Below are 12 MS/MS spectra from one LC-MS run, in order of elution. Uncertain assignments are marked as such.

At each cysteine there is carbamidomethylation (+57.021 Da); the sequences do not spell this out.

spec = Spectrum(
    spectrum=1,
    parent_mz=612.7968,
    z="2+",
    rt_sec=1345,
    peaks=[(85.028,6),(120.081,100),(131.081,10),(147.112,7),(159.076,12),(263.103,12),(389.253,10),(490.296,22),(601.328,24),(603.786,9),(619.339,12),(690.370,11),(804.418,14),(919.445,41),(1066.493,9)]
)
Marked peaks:
147.112	y1
389.253	y2
490.296	y3
619.339	y4
690.370	y5
804.418	y6
919.445	y7
159.076	b2
601.328	y4-H2O
131.081	a2
603.786	p-H2O++
263.103	FD internal
120.081	immonium F
Sequences that fit:
1. GTFDNAETK(gg)K | fairly high, 95%
Mods: a diglycine remnant of ubiquitin on K9

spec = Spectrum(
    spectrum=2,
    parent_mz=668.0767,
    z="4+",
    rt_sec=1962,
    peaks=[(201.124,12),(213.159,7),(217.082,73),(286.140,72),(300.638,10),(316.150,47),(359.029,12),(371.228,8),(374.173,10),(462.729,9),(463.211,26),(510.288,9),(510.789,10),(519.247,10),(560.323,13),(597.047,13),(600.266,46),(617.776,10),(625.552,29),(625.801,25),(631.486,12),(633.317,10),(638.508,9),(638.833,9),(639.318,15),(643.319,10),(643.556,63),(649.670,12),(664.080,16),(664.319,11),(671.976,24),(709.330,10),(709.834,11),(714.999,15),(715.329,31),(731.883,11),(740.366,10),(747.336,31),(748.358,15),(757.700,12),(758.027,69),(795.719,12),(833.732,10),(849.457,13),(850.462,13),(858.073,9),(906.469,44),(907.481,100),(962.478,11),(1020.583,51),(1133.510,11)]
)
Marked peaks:
463.211	y3
600.266	y4
300.638	y4++
747.336	y5
374.173	y5++
1133.510	y9
617.776	y10++
709.834	y12++
519.247	y13+++
757.700	y18+++
833.732	y20+++
625.552	y20++++
286.140	b3
625.801	y20++++ M+1
Sequences that fit:
1. VADIK(gg)ESKEHAITNSGQFHCQR | low, 45%
2. VADIKESK(gg)EHAITNSGQFHCQR | low, 45%

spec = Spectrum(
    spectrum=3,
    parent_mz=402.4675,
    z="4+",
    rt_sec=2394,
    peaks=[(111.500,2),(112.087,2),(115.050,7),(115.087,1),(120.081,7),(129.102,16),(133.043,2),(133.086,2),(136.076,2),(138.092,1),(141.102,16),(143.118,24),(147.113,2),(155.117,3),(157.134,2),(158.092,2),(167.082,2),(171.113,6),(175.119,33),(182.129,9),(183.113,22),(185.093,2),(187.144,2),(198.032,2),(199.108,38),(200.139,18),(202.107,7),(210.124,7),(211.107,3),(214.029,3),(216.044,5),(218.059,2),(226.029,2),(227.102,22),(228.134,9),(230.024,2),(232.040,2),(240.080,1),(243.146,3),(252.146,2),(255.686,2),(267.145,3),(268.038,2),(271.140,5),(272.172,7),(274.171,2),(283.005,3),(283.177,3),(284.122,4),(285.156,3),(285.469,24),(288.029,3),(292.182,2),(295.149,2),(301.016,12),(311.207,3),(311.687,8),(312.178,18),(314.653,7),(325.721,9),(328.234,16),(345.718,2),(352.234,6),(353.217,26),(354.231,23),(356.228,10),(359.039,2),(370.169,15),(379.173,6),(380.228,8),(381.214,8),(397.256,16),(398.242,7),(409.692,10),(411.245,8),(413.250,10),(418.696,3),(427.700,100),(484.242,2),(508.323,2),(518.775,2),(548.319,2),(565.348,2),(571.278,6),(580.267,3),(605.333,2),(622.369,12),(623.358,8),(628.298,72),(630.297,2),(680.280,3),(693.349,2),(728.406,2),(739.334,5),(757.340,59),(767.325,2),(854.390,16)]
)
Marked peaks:
175.119	y1
312.178	y2
411.245	y3
571.278	y4
628.298	y5
314.653	y5++
757.340	y6
379.173	y6++
854.390	y7
427.700	y7++
285.469	y7+++
484.242	y8++
228.134	b2
285.156	b3
398.242	b4
158.092	y1-NH3
295.149	y2-NH3
739.334	y6-H2O
370.169	y6-H2O++
418.696	y7-H2O++
210.124	b2-H2O
211.107	b2-NH3
267.145	b3-H2O
380.228	b4-H2O
381.214	b4-NH3
622.369	b5-H2O
311.687	b5-H2O++
200.139	a2
143.118	GI-CO internal
171.113	GI internal
199.108	PE-CO internal
218.059	GC internal
227.102	PE internal
284.122	PEG internal
328.234	IK(gg)-CO internal
356.228	IK(gg) internal
413.250	GIK(gg) internal
680.280	PEGCVH internal
112.087	immonium R-NH3
133.043	immonium C(cam)
Sequences that fit:
1. QVGIK(gg)IPEGCVHR | high, 99%
Mods: a diglycine remnant of ubiquitin on K5

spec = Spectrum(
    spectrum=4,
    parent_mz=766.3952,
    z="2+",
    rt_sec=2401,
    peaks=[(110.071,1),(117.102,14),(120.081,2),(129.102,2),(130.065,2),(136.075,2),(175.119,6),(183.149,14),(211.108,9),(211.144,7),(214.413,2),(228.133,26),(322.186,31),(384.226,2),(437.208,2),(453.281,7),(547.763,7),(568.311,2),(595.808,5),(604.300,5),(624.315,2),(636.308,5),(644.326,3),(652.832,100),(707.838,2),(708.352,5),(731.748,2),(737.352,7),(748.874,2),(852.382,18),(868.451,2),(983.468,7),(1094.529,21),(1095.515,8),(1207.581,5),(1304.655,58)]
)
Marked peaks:
175.119	y1
322.186	y2
437.208	y3
636.308	y5
737.352	y6
852.382	y7
547.763	y8++
604.300	y9++
1304.655	y10
652.832	y10++
228.133	b2
708.352	y11-NH3++
211.108	b2-NH3
183.149	PI-CO internal
211.144	PI internal
453.281	PIK(gg) internal
568.311	PIK(gg)D internal
120.081	immonium F
Sequences that fit:
1. VQPIK(gg)DTAQDFR | high, 99%
Mods: a diglycine remnant of ubiquitin on K5

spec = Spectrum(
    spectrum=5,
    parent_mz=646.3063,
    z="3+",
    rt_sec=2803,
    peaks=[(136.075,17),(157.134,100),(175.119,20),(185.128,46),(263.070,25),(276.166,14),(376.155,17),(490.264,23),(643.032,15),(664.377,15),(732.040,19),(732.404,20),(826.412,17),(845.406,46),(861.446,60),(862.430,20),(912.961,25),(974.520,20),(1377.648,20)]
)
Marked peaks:
490.264	y4
732.404	y5
861.446	y6
1377.648	y10
185.128	b2
157.134	a2
263.070	M(ox)D internal
376.155	LM(ox)D internal
Sequences that fit:
1. ALM(ox)DICDQLEK(gg)NQTK | fairly high, 90%
Mods: oxidation on M3 and a diglycine remnant of ubiquitin on K11

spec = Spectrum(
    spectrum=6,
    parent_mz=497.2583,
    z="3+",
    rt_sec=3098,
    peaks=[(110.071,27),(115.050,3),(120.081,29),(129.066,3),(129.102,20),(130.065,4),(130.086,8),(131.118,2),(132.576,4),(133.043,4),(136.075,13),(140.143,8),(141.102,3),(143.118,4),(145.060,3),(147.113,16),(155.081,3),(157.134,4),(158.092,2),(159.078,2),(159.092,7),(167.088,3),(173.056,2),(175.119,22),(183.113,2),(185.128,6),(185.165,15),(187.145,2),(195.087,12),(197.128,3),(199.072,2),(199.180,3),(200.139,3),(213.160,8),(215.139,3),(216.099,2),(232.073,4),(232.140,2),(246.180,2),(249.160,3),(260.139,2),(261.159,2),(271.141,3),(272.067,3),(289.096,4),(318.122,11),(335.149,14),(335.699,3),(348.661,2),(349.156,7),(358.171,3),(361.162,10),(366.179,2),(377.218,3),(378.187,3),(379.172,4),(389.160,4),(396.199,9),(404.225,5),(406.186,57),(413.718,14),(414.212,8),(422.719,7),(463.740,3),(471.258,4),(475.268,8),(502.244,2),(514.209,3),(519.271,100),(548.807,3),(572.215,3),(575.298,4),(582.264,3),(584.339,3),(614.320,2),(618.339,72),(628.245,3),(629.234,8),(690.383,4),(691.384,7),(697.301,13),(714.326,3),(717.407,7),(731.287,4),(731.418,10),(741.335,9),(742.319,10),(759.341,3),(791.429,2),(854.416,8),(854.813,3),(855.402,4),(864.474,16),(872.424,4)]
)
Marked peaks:
175.119	y1
335.149	y2
406.186	y3
519.271	y4
260.139	y4++
618.339	y5
731.418	y6
289.096	b2
759.341	b5
872.424	b6
158.092	y1-NH3
318.122	y2-NH3
389.160	y3-NH3
502.244	y4-NH3
272.067	b2-NH3
514.209	b3-NH3
628.245	b4-H2O
629.234	b4-NH3
741.335	b5-H2O
742.319	b5-NH3
854.416	b6-H2O
855.402	b6-NH3
157.134	LA-CO internal
185.128	LA internal
185.165	LV-CO internal
213.160	LV internal
232.073	AC internal
358.171	K(gg)D internal
471.258	K(gg)DL internal
584.339	K(gg)DLL internal
133.043	immonium C(cam)
Sequences that fit:
1. QCK(gg)DLLVLACR | high, 99%
Mods: a diglycine remnant of ubiquitin on K3

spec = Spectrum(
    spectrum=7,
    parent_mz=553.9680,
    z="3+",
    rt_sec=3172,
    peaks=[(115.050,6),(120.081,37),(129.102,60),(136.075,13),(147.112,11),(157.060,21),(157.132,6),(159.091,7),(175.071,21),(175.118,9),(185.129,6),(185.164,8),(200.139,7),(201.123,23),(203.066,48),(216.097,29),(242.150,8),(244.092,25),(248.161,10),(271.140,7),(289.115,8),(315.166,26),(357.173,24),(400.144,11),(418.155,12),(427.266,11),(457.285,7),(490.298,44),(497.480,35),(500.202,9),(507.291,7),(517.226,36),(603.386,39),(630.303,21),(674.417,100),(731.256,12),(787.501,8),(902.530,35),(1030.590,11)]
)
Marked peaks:
147.112	y1
248.161	y2
490.298	y3
603.386	y4
674.417	y5
787.501	y6
902.530	y7
1030.590	y8
203.066	b2
418.155	b4
517.226	b5
630.303	b6
129.102	y1-H2O
507.291	y8-NH3++
400.144	b4-H2O
500.202	b5-NH3
175.071	a2
157.132	IA-CO internal
185.129	IA internal
216.097	SQ internal
242.150	IQ internal
244.092	QD internal
315.166	SQV internal
427.266	ALK(gg) internal
Sequences that fit:
1. SDSQVIQDIALK(gg)TK | high, 99%
Mods: a diglycine remnant of ubiquitin on K12

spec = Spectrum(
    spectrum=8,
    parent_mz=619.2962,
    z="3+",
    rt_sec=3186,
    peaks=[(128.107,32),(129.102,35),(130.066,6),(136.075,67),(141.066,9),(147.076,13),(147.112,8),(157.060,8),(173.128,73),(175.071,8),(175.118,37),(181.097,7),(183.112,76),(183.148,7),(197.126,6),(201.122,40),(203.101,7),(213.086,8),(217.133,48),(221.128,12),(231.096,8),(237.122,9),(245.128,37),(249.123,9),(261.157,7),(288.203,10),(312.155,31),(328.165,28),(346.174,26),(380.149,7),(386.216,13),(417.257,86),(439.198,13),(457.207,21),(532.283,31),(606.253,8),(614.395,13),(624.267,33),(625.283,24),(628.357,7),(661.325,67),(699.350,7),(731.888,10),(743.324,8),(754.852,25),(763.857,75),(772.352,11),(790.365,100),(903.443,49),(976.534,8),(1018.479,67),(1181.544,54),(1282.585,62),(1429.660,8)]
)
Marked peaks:
175.118	y1
417.257	y2
532.283	y3
661.325	y4
790.365	y5
903.443	y6
1018.479	y7
1181.544	y8
1282.585	y9
1429.660	y10
763.857	y11++
201.122	b2
772.352	y5-H2O
754.852	y11-H2O++
183.112	b2-H2O
312.155	b3-H2O
173.128	a2
203.101	TE-CO internal
213.086	TE-H2O internal
217.133	PF-CO internal
221.128	FT-CO internal
231.096	TE internal
245.128	PF internal
249.123	FT internal
328.165	PFT-H2O internal
346.174	PFT internal
624.267	PFTYD internal
136.075	immonium Y
Sequences that fit:
1. VTEPFTYDLEEDK(gg)R | high, 99%
Mods: a diglycine remnant of ubiquitin on K13

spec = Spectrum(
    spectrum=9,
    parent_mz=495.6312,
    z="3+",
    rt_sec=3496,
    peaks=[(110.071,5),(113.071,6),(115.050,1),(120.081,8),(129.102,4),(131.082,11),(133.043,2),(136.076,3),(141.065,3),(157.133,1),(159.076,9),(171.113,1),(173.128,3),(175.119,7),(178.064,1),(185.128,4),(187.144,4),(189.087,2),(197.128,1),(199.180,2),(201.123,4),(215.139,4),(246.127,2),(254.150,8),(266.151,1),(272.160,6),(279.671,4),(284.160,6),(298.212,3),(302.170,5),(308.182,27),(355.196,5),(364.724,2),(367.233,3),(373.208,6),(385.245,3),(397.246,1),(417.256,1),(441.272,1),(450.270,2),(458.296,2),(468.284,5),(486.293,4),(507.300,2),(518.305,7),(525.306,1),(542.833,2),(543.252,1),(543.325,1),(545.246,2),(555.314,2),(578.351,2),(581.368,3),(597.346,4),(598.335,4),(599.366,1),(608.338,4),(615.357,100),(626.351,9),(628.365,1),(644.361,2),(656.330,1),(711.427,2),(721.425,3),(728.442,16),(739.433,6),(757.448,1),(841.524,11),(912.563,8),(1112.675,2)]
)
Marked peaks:
175.119	y1
417.256	y2
518.305	y3
615.357	y4
308.182	y4++
728.442	y5
364.724	y5++
841.524	y6
912.563	y7
1112.675	y9
159.076	b2
272.160	b3
373.208	b4
644.361	b7
757.448	b8
597.346	y4-H2O
598.335	y4-NH3
141.065	b2-H2O
254.150	b3-H2O
355.196	b4-H2O
555.314	b6-H2O
626.351	b7-H2O
739.433	b8-H2O
131.082	a2
157.133	LA-CO internal
173.128	SL-CO internal
185.128	LA internal
187.144	TL-CO internal
189.087	TS internal
197.128	TL-H2O internal
201.123	SL internal
215.139	TL internal
284.160	LTS-H2O internal
298.212	LAL internal
302.170	LTS internal
385.245	SLAL internal
Sequences that fit:
1. GTLTSLALLPTK(gg)R | fairly high, 95%
Mods: a diglycine remnant of ubiquitin on K12

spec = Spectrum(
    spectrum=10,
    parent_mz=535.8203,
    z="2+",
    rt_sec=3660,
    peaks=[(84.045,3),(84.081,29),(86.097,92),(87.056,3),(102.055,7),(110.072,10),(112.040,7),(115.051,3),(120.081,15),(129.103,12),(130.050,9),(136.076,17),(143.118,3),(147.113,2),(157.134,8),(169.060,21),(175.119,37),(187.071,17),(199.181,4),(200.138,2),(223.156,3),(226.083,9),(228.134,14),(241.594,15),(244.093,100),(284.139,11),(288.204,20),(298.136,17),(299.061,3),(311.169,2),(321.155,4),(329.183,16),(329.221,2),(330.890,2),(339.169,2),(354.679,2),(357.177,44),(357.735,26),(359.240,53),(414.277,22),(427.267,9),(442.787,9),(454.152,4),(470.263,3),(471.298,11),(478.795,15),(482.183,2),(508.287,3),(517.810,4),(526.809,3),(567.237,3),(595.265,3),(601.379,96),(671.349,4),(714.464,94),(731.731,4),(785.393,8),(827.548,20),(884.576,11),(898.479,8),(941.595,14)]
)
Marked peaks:
175.119	y1
288.204	y2
359.240	y3
601.379	y4
714.464	y5
357.735	y5++
827.548	y6
414.277	y6++
884.576	y7
442.787	y7++
941.595	y8
471.298	y8++
130.050	b1
187.071	b2
244.093	b3
357.177	b4
470.263	b5
169.060	b2-H2O
226.083	b3-H2O
339.169	b4-H2O
102.055	a1
329.183	a4
87.056	GG-CO internal
115.051	GG internal
228.134	GGL internal
427.267	LK(gg)A internal
86.097	immonium L/I
Sequences that fit:
1. (ac)-SGGLLK(gg)ALR | high, 99%
Mods: acetylation on the N-terminus and a diglycine remnant of ubiquitin on K6

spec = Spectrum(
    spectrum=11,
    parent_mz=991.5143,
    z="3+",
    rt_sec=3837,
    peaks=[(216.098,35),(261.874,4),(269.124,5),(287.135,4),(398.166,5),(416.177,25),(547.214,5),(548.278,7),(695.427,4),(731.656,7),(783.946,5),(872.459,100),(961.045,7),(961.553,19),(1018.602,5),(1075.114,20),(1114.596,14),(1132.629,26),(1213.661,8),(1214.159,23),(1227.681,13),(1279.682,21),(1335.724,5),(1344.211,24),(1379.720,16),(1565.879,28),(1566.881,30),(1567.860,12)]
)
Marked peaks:
548.278	y5
872.459	y8
1114.596	y9
1227.681	y10
1565.879	y13
961.045	y16++
1213.661	y20++
216.098	b2
287.135	b3
416.177	b4
547.214	b5
269.124	b3-H2O
398.166	b4-H2O
1566.881	y13 M+1
Sequences that fit:
1. NTAEMYDNILNKPLQLK(gg)PNITNSAR | fairly high, 90%
Mods: a diglycine remnant of ubiquitin on K17

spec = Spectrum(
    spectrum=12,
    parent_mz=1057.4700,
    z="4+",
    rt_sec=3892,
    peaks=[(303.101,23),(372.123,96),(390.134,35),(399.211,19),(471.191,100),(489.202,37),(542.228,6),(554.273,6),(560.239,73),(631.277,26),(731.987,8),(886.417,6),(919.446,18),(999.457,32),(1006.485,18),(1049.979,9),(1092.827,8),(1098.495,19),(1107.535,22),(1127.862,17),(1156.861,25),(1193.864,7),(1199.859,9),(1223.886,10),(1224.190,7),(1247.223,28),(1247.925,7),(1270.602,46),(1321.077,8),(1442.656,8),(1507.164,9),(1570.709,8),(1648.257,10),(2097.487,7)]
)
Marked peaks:
399.211	y3
919.446	y6
1006.485	y7
1107.535	y8
554.273	y8++
1270.602	y9
886.417	y14++
999.457	y16++
1049.979	y17++
1098.495	y27+++
303.101	b2
390.134	b3
489.202	b4
560.239	b5
631.277	b6
372.123	b3-H2O
471.191	b4-H2O
542.228	b5-H2O
Sequences that fit:
1. (ac)-MESVAAESSPALENEHFQETPESNNSVYTSFMK(gg)SHR | fairly high, 90%
Mods: acetylation on the N-terminus and a diglycine remnant of ubiquitin on K33

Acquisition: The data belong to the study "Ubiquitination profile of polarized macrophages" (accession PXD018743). The origin of the sample is Mus musculus. Recorded for this sample: material: macrophages; treatment: vehicle (PBS); extract: K-ε-GG ubiquitin remnant peptide enrichment. Protease used: trypsin. Instrument and fragmentation method: Q Exactive, HCD.